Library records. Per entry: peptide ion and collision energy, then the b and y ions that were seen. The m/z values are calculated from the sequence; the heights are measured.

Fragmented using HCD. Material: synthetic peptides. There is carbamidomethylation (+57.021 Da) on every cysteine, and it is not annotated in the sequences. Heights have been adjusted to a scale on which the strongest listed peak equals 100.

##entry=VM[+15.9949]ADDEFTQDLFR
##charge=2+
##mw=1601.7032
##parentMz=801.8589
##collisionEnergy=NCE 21
|| mass || Int. || Ion ||
|| 175.119 || 18 || y_1 ||
|| 247.111 || 100 || b_2 ||
|| 318.148 || 28 || b_3 ||
|| 322.187 || 26 || y_2 ||
|| 433.175 || 23 || b_4 ||
|| 435.271 || 15 || y_3 ||
|| 548.202 || 19 || b_5 ||
|| 550.298 || 26 || y_4 ||
|| 643.288 || 1 || y_10(2+) ||
|| 677.245 || 20 || b_6 ||
|| 678.357 || 24 || y_5 ||
|| 678.807 || 4 || y_11(2+) ||
|| 752.325 || 42 || y_12(2+) ||
|| 779.405 || 53 || y_6 ||
|| 824.313 || 18 || b_7 ||
|| 925.361 || 5 || b_8 ||
|| 926.473 || 37 || y_7 ||
|| 1053.419 || 6 || b_9 ||
|| 1055.516 || 16 || y_8 ||
|| 1168.446 || 5 || b_10 ||
|| 1170.543 || 17 || y_9 ||
|| 1281.530 || 5 || b_11 ||
|| 1285.570 || 21 || y_10 ||
|| 1356.607 || 82 || y_11 ||
|| 1428.599 || 4 || b_12 ||

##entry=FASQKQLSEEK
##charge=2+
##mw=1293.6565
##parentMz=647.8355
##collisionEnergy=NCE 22
|| mass || Int. || Ion ||
|| 147.113 || 21 || y_1 ||
|| 219.113 || 17 || b_2 ||
|| 276.155 || 50 || y_2 ||
|| 306.145 || 7 || b_3 ||
|| 405.198 || 9 || y_3 ||
|| 434.203 || 9 || b_4 ||
|| 492.230 || 23 || y_4 ||
|| 495.267 || 6 || y_8(2+) ||
|| 538.783 || 100 || y_9(2+) ||
|| 562.298 || 9 || b_5 ||
|| 574.301 || 29 || y_10(2+) ||
|| 605.314 || 13 || y_5 ||
|| 690.357 || 7 || b_6 ||
|| 733.373 || 26 || y_6 ||
|| 803.441 || 13 || b_7 ||
|| 861.468 || 17 || y_7 ||
|| 890.473 || 4 || b_8 ||
|| 989.526 || 7 || y_8 ||
|| 1019.516 || 39 || b_9 ||
|| 1076.558 || 19 || y_9 ||
|| 1148.558 || 20 || b_10 ||

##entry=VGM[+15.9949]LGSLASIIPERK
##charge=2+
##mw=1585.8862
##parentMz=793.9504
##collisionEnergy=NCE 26
|| mass || Int. || Ion ||
|| 147.113 || 4 || y_1 ||
|| 303.214 || 6 || y_2 ||
|| 304.133 || 19 || b_3 ||
|| 417.217 || 4 || b_4 ||
|| 474.238 || 4 || b_5 ||
|| 529.309 || 100 || y_4 ||
|| 642.388 || 34 || y_12(2+) ||
|| 642.393 || 34 || y_5 ||
|| 674.354 || 4 || b_7 ||
|| 715.905 || 4 || y_13(2+) ||
|| 744.416 || 9 || y_14(2+) ||
|| 745.391 || 11 || b_8 ||
|| 755.477 || 13 || y_6 ||
|| 842.509 || 39 || y_7 ||
|| 913.547 || 46 || y_8 ||
|| 1026.631 || 19 || y_9 ||
|| 1058.591 || 16 || b_11 ||
|| 1113.663 || 14 || y_10 ||
|| 1170.684 || 33 || y_11 ||
|| 1283.768 || 5 || y_12 ||

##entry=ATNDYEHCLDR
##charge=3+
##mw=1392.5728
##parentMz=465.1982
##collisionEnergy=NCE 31
|| mass || Int. || Ion ||
|| 173.092 || 29 || b_2 ||
|| 175.119 || 43 || y_1 ||
|| 290.146 || 14 || y_2 ||
|| 350.663 || 55 || y_5(2+) ||
|| 403.230 || 20 || y_3 ||
|| 415.185 || 13 || y_6(2+) ||
|| 496.716 || 53 || y_7(2+) ||
|| 554.230 || 58 || y_8(2+) ||
|| 563.261 || 70 || y_4 ||
|| 611.251 || 100 || y_9(2+) ||
|| 661.775 || 34 || y_10(2+) ||
|| 700.320 || 80 || y_5 ||
|| 829.362 || 49 || y_6 ||
|| 992.425 || 21 || y_7 ||
|| 1107.452 || 11 || y_8 ||

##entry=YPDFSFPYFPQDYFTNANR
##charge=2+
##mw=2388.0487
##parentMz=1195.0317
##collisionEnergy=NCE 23
|| mass || Int. || Ion ||
|| 289.162 || 3 || y_2 ||
|| 376.150 || 5 || b_3 ||
|| 474.242 || 4 || y_4 ||
|| 523.219 || 13 || b_4 ||
|| 575.290 || 5 || y_5 ||
|| 610.251 || 14 || b_5 ||
|| 722.358 || 5 || y_6 ||
|| 757.319 || 92 || b_6 ||
|| 816.876 || 12 || y_13(2+) ||
|| 854.372 || 3 || b_7 ||
|| 885.421 || 22 || y_7 ||
|| 890.410 || 14 || y_14(2+) ||
|| 1007.460 || 8 || y_16(2+) ||
|| 1017.435 || 18 || b_8 ||
|| 1113.500 || 9 || y_18(2+) ||
|| 1128.507 || 4 || y_9 ||
|| 1164.504 || 66 || b_9 ||
|| 1225.560 || 100 || y_10 ||
|| 1372.628 || 16 || y_11 ||
|| 1504.642 || 8 || b_12 ||
|| 1632.744 || 60 || y_13 ||

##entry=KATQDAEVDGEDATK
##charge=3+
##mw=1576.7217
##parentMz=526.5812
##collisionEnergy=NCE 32
|| mass || Int. || Ion ||
|| 147.113 || 17 || y_1 ||
|| 200.139 || 4 || b_2 ||
|| 248.160 || 11 || y_2 ||
|| 272.640 || 11 || b_5(2+) ||
|| 301.187 || 5 || b_3 ||
|| 308.158 || 4 || b_6(2+) ||
|| 319.198 || 7 || y_3 ||
|| 368.161 || 3 || y_7(2+) ||
|| 372.680 || 3 || b_7(2+) ||
|| 417.696 || 3 || y_8(2+) ||
|| 429.246 || 5 || b_4 ||
|| 434.225 || 16 || y_4 ||
|| 544.273 || 43 || b_5 ||
|| 563.267 || 10 || y_5 ||
|| 615.310 || 39 || b_6 ||
|| 620.289 || 53 || y_6 ||
|| 735.316 || 100 || y_7 ||
|| 744.352 || 83 || b_7 ||
|| 834.384 || 29 || y_8 ||
|| 843.421 || 7 || b_8 ||
|| 963.427 || 6 || y_9 ||

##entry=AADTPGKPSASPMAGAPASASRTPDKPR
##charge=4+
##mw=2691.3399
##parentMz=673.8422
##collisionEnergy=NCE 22
|| mass || Int. || Ion ||
|| 143.081 || 13 || b_2 ||
|| 258.108 || 10 || b_3 ||
|| 359.156 || 42 || b_4 ||
|| 400.267 || 3 || y_3 ||
|| 428.234 || 14 || y_12(3+) ||
|| 492.243 || 7 || b_11(2+) ||
|| 494.599 || 6 || y_15(3+) ||
|| 540.770 || 12 || b_12(2+) ||
|| 570.630 || 100 || y_17(3+) ||
|| 599.641 || 13 || y_18(3+) ||
|| 606.290 || 14 || b_13(2+) ||
|| 641.325 || 4 || b_7 ||
|| 641.847 || 89 || y_12(2+) ||
|| 670.319 || 33 || b_15(2+) ||
|| 677.365 || 10 || y_13(2+) ||
|| 684.681 || 4 || y_21(3+) ||
|| 705.876 || 96 || y_14(2+) ||
|| 741.395 || 45 || y_15(2+) ||
|| 746.387 || 7 || y_23(3+) ||
|| 778.738 || 82 || y_24(3+) ||
|| 806.915 || 18 || y_16(2+) ||
|| 812.420 || 7 || y_25(3+) ||
|| 850.763 || 19 || y_26(3+) ||
|| 855.441 || 31 || y_17(2+) ||
|| 896.447 || 10 || b_10 ||
|| 983.479 || 29 || b_11 ||